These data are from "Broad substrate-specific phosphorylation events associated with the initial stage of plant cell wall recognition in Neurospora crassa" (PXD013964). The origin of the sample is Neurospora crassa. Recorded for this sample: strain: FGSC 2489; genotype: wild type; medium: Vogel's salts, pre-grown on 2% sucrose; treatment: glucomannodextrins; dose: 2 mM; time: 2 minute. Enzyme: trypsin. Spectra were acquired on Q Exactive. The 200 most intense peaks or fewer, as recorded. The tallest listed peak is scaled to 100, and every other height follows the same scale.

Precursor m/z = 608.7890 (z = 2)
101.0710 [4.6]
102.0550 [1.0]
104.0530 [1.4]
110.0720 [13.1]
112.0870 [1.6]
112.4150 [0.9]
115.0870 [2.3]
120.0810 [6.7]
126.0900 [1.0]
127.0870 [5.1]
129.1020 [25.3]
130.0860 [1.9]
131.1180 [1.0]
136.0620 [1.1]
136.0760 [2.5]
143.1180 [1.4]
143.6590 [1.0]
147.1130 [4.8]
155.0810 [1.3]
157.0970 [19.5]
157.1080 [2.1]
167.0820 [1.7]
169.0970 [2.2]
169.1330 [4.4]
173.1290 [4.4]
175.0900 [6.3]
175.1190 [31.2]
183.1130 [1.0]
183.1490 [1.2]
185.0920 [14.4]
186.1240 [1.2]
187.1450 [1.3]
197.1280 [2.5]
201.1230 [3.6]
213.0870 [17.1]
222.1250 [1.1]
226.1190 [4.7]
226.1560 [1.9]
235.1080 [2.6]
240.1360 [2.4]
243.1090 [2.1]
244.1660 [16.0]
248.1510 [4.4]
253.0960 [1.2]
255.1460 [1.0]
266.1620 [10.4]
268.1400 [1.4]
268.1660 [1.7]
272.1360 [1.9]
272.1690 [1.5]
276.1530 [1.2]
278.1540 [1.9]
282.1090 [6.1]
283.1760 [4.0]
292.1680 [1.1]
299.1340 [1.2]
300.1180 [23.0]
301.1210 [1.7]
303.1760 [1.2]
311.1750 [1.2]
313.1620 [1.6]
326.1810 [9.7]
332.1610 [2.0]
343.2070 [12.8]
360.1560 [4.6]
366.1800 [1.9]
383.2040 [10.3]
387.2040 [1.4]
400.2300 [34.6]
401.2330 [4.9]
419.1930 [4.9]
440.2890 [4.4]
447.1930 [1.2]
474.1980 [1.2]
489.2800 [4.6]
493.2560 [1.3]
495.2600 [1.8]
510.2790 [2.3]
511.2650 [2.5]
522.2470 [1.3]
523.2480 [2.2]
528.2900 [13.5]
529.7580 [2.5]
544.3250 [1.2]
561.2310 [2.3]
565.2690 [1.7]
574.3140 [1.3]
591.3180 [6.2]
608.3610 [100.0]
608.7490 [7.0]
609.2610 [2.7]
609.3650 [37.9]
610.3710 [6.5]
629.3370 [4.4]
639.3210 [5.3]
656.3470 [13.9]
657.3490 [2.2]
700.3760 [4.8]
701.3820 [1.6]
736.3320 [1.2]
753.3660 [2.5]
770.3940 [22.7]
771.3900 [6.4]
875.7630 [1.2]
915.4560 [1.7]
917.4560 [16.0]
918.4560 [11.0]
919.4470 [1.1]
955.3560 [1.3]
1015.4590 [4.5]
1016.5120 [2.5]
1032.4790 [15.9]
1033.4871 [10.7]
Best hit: SPDFNQQPQR
Match confidence: 99%
Mods: none; Precursor mass error: +0.2 ppm; Matched intensity: 46%; Bond coverage: 9 of 9; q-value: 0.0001; Protein match: Ribosome recycling factor domain-containing protein (NCU07494, Q7SG48); Order not fixed by the main ion series: none
Annotated peaks:
mz,ion
175.1190,y1
303.1760,y2
400.2300,y3
528.2900,y4
656.3470,y5
770.3940,y6
917.4560,y7
1032.4790,y8
565.2690,y9^2
185.0920,b2
300.1180,b3
447.1930,b4
561.2310,b5
157.1080,y1-H2O
383.2040,y3-NH3
510.2790,y4-H2O
511.2650,y4-NH3
639.3210,y5-NH3
753.3660,y6-NH3
1015.4590,y8-NH3
167.0820,b2-H2O
282.1090,b3-H2O
157.0970,a2
419.1930,a4
213.0870,internal-PD
226.1190,internal-QP
243.1090,internal-NQ
360.1560,internal-PDF
474.1980,internal-PDFN
101.0710,imm(Q)
112.0870,imm(R-NH3)
120.0810,imm(F)
301.1210,b3+i
401.2330,y3+i
657.3490,y5+i
918.4560,y7+i
1033.4871,y8+i